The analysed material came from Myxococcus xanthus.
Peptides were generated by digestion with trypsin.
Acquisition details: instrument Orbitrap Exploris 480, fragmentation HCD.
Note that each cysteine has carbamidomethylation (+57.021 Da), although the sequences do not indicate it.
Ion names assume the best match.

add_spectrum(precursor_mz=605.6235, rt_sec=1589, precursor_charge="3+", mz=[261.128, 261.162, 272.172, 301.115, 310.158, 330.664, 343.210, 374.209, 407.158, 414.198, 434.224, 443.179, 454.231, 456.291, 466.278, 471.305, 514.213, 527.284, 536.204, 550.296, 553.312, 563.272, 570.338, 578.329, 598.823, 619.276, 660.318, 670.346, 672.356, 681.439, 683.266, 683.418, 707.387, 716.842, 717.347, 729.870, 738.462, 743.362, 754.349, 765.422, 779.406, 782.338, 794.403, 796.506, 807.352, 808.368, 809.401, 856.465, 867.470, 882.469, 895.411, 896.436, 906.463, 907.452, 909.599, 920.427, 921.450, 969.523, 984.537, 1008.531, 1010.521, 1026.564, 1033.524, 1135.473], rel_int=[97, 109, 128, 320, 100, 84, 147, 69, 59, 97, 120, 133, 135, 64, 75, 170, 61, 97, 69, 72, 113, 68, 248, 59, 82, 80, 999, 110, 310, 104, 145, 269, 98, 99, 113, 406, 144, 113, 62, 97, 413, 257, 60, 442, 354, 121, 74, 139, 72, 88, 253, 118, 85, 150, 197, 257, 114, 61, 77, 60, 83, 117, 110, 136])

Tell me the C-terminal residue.
Lysine, symbol K.

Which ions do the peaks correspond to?
y4 at 434.224 | y5 +E at 563.272 | y6 +P at 660.318 | y6 2+ at 330.664 | y7 +M(ox) at 807.352 | y8 +I at 920.427 | y9 +I at 1033.524 | b4 at 407.158 | b5 +E at 536.204 | b6 +F at 683.266 | b7 +V at 782.338 | b8 +I at 895.411 | y7-CH4SO at 743.362 | y9-CH4SO at 969.523 | IIM(ox) internal at 374.209 | PETD internal at 443.179 | PETDA internal at 514.213

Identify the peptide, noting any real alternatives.
1. YGGEEFVIIM(ox)PETDAK | 99%